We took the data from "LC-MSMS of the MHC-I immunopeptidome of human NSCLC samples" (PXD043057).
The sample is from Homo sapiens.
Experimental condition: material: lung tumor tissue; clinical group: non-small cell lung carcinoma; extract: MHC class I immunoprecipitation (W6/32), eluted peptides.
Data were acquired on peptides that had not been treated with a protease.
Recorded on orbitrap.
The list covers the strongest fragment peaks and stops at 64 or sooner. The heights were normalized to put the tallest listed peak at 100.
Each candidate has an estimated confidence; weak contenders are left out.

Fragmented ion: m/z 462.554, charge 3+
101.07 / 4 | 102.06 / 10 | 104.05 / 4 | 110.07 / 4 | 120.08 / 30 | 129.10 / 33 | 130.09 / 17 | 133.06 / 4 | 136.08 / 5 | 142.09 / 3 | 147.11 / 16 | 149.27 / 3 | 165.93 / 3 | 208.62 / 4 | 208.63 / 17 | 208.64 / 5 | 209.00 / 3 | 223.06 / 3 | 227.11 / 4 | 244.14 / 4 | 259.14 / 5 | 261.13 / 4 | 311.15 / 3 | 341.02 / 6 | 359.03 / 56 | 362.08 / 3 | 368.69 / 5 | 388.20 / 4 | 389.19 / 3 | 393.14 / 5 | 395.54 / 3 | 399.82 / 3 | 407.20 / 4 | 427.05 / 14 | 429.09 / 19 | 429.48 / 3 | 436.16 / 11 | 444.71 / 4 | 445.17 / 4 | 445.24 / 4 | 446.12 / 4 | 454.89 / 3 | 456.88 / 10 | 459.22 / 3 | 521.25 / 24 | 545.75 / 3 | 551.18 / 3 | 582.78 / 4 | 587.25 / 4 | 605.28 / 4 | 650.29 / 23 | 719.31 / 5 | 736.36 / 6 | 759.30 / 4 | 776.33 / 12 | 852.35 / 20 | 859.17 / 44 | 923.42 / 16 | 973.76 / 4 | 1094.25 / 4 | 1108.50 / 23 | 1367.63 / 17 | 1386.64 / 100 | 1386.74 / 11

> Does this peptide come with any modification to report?
None.

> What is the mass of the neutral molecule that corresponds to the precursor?
1384.640 Da, from (m/z − 1.00728) × 3.

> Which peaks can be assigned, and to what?
mz,ion
147.11,y1+ +K
736.36,y6+
368.69,y6++
244.14,b2+ +SR
407.20,b3+ +Y
521.25,b4+ +N
261.13,b4++
650.29,b5+ +E
852.35,b7+ +SD
1108.50,b9+ +KQ
129.10,y1-H2O+
130.09,y1-NH3+
388.20,y3-H2O+
389.19,y3-NH3+
259.14,y4-NH3++
227.11,b2-NH3+
719.31,b6-H2O+
545.75,b9-H2O++
456.88,parent-NH3+++
459.22,internal SDKQ
101.07,immonium Q
102.06,immonium E
104.05,immonium M
136.08,immonium Y

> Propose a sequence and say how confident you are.
SRYNESDKQMK
Confidence: near certain, 99%